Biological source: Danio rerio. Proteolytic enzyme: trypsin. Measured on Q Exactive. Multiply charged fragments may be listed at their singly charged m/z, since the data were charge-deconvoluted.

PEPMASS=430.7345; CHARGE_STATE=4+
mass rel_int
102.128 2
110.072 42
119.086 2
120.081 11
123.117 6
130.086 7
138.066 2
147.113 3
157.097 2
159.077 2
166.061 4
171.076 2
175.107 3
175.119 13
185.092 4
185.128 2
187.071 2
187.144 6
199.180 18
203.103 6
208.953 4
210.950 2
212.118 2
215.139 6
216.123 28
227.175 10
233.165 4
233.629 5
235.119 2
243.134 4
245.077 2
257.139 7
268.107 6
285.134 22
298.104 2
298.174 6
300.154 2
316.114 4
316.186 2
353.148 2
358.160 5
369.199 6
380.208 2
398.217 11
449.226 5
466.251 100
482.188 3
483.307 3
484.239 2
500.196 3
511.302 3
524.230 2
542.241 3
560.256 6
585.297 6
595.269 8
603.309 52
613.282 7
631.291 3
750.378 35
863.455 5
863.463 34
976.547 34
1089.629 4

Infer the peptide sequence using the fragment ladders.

The 4+ precursor at m/z 430.7345 corresponds to a neutral mass of 1718.909 Da.

Stepping through the y ions from the C-terminus, beginning from water plus a proton (19.018):
y1 175.119: +156.101 = R
y3 369.199: +194.080 = perhaps G + H (order unknown)
y4 466.251: +97.052 = P
y5 603.309: +137.058 = H
y6 750.378: +147.069 = F
y7 863.463: +113.085 = L/I
y8 976.547: +113.084 = L/I
y9 1089.629: +113.082 = L/I
The gap from the last y ion to the whole peptide (MH+) is 630.29, which corresponds to unidentified residues

The b ladder begins at 1.007 (a proton) and is read from the N-terminus:
b2 203.103: +202.096 = perhaps A + M, or T + T (order unknown)
b3 316.186: +113.083 = L/I
b5 560.256: +244.070 = perhaps D + E, or M(+15.99) + P (order unknown)
b6 631.291: +71.035 = A

What the steps support is [gap 202.096]L[gap 244.070]ALLLFHP[gap 194.080]R; they leave the rest open. L = Leu or Ile.

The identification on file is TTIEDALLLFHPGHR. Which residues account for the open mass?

- TT: calculated 202.095, observed 202.096
- ED: calculated 244.070, observed 244.070
- GH: calculated 194.080, observed 194.080
Total: 1718.910 Da calculated, 1718.909 Da from the precursor.

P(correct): 99%
Interpreted peaks: immonium H at 110.072, immonium F at 120.081, DA-CO internal at 159.077, a2+ at 175.107, y1+ at 175.119, b2-H2O+ at 185.092, AL internal at 185.128, DA internal at 187.071, TI-CO internal at 187.144, LL-CO internal at 199.180, b2+ at 203.103, TI internal at 215.139, LL internal at 227.175, y4++ at 233.629, HP internal at 235.119, IE internal at 243.134, ED internal at 245.077, FH-CO internal at 257.139, FH internal at 285.134, EDA-H2O internal at 298.104, b3-H2O+ at 298.174, DAL internal at 300.154, EDA internal at 316.114, b3+ at 316.186, IED internal at 358.160, y3+ at 369.199, y13++++ at 380.208, LFH internal at 398.217, y4-NH3+ at 449.226, y4+ at 466.251, LLFH internal at 511.302, b5-H2O+ at 542.241, b5+ at 560.256, y5+ at 603.309, b6-H2O+ at 613.282, b6+ at 631.291, y6+ at 750.378, y7+ at 863.463, y8+ at 976.547, y9+ at 1089.629